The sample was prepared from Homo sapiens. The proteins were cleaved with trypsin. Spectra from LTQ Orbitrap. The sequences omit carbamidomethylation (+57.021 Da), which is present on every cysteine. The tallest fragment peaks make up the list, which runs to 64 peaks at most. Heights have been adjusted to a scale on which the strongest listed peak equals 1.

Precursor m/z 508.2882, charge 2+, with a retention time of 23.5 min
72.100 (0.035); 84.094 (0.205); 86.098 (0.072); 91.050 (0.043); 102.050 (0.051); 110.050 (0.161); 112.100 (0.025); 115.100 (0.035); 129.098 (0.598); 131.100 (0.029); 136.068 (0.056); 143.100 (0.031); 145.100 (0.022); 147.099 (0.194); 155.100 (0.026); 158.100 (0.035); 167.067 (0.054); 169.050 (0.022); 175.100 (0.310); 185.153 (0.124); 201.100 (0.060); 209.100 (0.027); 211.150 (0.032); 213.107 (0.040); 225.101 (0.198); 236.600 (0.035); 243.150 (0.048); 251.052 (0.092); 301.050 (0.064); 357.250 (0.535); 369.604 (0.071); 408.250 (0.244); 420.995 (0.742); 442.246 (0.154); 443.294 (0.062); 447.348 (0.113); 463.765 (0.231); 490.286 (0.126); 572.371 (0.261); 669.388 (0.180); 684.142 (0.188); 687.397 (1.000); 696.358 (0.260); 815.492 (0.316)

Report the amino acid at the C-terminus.
K (lysine).

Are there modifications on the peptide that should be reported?
Nope.

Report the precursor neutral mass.
Applying (m/z − 1.00728) × 2 yields 1014.562 Da.

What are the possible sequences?
- AEKDSKPIK [0.95]

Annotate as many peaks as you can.
357.250 [y3], 572.371 [y5], 687.397 [y6], 815.492 [y7], 408.250 [y7++], 669.388 [y6-H2O], 463.765 [y8-H2O++]

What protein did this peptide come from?
Threonine--tRNA ligase 1, cytoplasmic (TARS1, P26639), residues 76 to 84.

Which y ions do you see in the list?
y3, y5, y6 and y7.

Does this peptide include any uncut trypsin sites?
Missed cleavage count: 1; located after K3.